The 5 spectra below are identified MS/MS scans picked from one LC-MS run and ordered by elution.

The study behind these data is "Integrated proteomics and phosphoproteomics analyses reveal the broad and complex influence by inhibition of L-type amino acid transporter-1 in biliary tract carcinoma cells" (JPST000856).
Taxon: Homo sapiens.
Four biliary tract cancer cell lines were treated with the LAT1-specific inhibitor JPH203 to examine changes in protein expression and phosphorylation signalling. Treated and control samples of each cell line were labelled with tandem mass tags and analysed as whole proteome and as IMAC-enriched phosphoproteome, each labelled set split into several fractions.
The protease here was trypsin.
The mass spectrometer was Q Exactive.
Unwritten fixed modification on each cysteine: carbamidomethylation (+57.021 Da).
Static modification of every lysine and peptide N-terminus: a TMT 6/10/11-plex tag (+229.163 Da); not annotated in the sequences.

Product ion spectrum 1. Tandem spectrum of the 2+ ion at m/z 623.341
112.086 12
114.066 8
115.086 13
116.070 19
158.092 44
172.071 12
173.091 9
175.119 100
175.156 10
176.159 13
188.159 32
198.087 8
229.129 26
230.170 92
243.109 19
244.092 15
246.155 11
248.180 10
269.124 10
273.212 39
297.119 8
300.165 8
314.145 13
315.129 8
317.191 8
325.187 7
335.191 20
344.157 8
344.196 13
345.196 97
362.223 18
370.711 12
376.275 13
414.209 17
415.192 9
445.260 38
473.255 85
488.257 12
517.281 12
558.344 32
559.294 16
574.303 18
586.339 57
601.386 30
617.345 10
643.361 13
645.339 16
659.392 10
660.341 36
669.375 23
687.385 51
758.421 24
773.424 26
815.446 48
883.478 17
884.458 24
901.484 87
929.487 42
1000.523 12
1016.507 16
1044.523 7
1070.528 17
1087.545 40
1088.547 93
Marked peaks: 175.12 = y1 +R | 246.16 = y2 +A | 317.19 = y3 +A | 488.26 = y5 +GN | 559.29 = y6 +A | 660.34 = y7 +T | 773.42 = y8 +I | 901.48 = y9 +Q | 345.20 = b1 +D | 473.26 = b2 +Q | 586.34 = b3 +I | 687.39 = b4 +T | 758.42 = b5 +A | 815.45 = b6 +G | 929.49 = b7 +N | 1000.52 = b8 +A | 158.09 = y1-17 | 229.13 = y2-17 | 300.17 = y3-17 | 414.21 = y4-17 | 883.48 = y9-18 | 884.46 = y9-17 | 669.38 = b4-18 | 445.26 = a2 | 558.34 = a3 | 659.39 = a4 | 172.07 = int(GN) | 173.09 = int(TA) | 243.11 = int(AGN) | 314.15 = int(AGNA) | 344.16 = int(TAGN) | 112.09 = imm R-17 | 230.17 = tag ion
Leading candidate: DQITAGNAAR 0.99

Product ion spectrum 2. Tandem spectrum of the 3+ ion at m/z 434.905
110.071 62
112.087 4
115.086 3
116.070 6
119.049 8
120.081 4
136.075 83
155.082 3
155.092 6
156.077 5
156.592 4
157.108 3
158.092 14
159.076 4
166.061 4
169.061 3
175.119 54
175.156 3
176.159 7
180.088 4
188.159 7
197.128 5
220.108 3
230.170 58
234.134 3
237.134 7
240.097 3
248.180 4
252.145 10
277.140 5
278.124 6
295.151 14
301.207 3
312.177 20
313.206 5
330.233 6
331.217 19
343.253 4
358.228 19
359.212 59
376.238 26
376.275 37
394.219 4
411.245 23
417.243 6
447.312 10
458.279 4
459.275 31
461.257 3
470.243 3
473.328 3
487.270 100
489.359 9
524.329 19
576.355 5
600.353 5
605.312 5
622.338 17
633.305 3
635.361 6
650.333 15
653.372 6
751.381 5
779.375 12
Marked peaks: 175.12 = y1 +R | 312.18 = y2 +H | 156.59 = y2(2+) | 411.25 = y3 +V | 524.33 = y4 +L | 653.37 = y5 +E | 359.21 = b1 +E | 487.27 = b2 +Q | 650.33 = b3 +Y | 779.38 = b4 +E | 157.11 = y1-18 | 158.09 = y1-17 | 295.15 = y2-17 | 394.22 = y3-17 | 635.36 = y5-18 | 470.24 = b2-17 | 633.31 = b3-17 | 331.22 = a1 | 459.28 = a2 | 622.34 = a3 | 751.38 = a4 | 237.13 = int(VH) | 110.07 = imm H | 112.09 = imm R-17 | 136.08 = imm Y | 230.17 = tag ion
Leading candidate: EQYELVHR 0.99

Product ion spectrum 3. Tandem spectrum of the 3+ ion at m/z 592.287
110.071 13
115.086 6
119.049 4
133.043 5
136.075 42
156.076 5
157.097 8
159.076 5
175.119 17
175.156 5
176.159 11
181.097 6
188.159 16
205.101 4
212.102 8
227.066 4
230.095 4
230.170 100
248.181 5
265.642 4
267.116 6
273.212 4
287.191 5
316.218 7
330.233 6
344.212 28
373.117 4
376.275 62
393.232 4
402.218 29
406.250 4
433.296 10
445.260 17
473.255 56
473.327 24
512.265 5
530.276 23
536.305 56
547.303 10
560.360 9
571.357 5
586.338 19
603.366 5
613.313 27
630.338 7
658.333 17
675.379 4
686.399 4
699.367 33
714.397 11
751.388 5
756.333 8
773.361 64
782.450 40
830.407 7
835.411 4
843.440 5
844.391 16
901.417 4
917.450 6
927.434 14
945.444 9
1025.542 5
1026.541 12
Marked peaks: 376.28 = y1 +K | 536.31 = y2 +C | 699.37 = y3 +Y | 830.41 = y4 +M | 344.21 = b1 +N | 473.26 = b2 +E | 530.28 = b3 +G | 658.33 = b4 +Q | 773.36 = b5 +D | 844.39 = b6 +A | 945.44 = b7 +T | 512.27 = b3-18 | 756.33 = b5-17 | 927.43 = b7-18 | 316.22 = a1 | 445.26 = a2 | 630.34 = a4 | 917.45 = a7 | 133.04 = imm C(cam) | 136.08 = imm Y | 230.17 = tag ion
Leading candidate: NEGQDATMYCK 0.99

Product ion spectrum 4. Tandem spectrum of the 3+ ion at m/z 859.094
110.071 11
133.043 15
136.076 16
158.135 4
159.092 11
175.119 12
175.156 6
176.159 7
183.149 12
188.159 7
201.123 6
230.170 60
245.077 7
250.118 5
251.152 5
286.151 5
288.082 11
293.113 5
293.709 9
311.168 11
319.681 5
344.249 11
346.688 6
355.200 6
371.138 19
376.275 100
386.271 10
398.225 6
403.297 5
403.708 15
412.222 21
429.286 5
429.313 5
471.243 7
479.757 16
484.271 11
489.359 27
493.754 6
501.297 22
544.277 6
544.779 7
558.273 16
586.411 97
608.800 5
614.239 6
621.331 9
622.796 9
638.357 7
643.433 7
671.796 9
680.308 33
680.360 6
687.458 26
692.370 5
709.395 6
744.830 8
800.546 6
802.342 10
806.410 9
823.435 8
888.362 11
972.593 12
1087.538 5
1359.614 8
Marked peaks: 376.28 = y1 +K | 489.36 = y2 +I | 586.41 = y3 +P | 293.71 = y3(2+) | 687.46 = y4 +T | 800.55 = y5 +I | 972.59 = y7 +GD | 386.27 = b1 +R | 501.30 = b2 +D | 251.15 = b2(2+) | 638.36 = b3 +H | 319.68 = b3(2+) | 709.40 = b4 +A | 355.20 = b4(2+) | 823.44 = b5 +N | 412.22 = b5(2+) | 493.75 = b6(2+) +Y | 558.27 = b7(2+) +E | 622.80 = b8(2+) +E | 1359.61 = b9 +D | 680.31 = b9(2+) | 744.83 = b10(2+) +E | 484.27 = b2-17 | 621.33 = b3-17 | 311.17 = b3-17(2+) | 692.37 = b4-17 | 346.69 = b4-17(2+) | 806.41 = b5-17 | 403.71 = b5-17(2+) | 671.80 = b9-17(2+) | 245.08 = int(ED) | 293.11 = int(YE) | 110.07 = imm H | 136.08 = imm Y | 230.17 = tag ion
Leading candidate: RDHANYEEDENGDITPIK as its M+1 isotope 0.90

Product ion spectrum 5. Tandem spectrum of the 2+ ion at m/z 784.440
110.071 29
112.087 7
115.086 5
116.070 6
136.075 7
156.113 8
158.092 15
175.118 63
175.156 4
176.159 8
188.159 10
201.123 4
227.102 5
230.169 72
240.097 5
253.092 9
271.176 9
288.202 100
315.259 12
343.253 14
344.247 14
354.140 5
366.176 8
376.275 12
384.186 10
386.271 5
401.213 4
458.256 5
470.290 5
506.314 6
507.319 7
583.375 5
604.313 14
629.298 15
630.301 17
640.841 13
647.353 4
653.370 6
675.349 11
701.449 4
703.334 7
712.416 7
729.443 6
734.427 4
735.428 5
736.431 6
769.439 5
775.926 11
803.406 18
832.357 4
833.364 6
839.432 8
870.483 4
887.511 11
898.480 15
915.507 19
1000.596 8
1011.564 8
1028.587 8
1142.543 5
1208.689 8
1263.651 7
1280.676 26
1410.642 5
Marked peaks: 175.12 = y1 +R | 288.20 = y2 +L | 653.37 = y5 +LHD | 839.43 = y7 +GE | 386.27 = b1 +R | 729.44 = b4 +TLE | 915.51 = b6 +GE | 458.26 = b6(2+) | 1028.59 = b7 +L | 1280.68 = b9 +HD | 640.84 = b9(2+) | 158.09 = y1-17 | 271.18 = y2-17 | 470.29 = b2-17 | 583.38 = b3-17 | 712.42 = b4-17 | 769.44 = b5-17 | 898.48 = b6-17 | 1011.56 = b7-17 | 1263.65 = b9-17 | 701.45 = a4 | 887.51 = a6 | 1000.60 = a7 | 775.93 = parent-17(2+) | 253.09 = int(HD) | 366.18 = int(LHD) | 110.07 = imm H | 112.09 = imm R-17 | 230.17 = tag ion
Leading candidate: RTLEGELHDLR 0.99